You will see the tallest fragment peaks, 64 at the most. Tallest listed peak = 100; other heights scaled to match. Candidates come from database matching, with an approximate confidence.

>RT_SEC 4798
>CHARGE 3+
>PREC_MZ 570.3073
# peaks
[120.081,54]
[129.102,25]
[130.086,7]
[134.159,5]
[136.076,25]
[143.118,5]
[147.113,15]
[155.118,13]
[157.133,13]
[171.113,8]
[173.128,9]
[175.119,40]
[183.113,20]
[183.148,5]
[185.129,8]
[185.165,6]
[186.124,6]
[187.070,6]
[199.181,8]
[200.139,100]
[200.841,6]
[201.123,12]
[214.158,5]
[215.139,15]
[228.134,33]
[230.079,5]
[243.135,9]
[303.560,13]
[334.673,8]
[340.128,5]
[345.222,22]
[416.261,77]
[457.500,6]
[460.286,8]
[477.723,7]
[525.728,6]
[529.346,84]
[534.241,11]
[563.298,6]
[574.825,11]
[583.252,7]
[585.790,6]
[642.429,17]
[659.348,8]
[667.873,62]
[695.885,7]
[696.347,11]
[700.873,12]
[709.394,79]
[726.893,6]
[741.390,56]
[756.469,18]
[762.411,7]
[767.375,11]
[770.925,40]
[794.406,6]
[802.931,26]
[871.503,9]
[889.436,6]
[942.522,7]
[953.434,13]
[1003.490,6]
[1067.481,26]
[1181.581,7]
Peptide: unassigned
Precursor neutral mass: 1707.900 Da

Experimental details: Biological source: Bos taurus. The sample: strain: German Holstein; material: kidney cortex and medulla; medium: total mixed ration, 15% crude protein. Proteins were subjected to digestion with trypsin. Analysis was carried out on Q Exactive HF.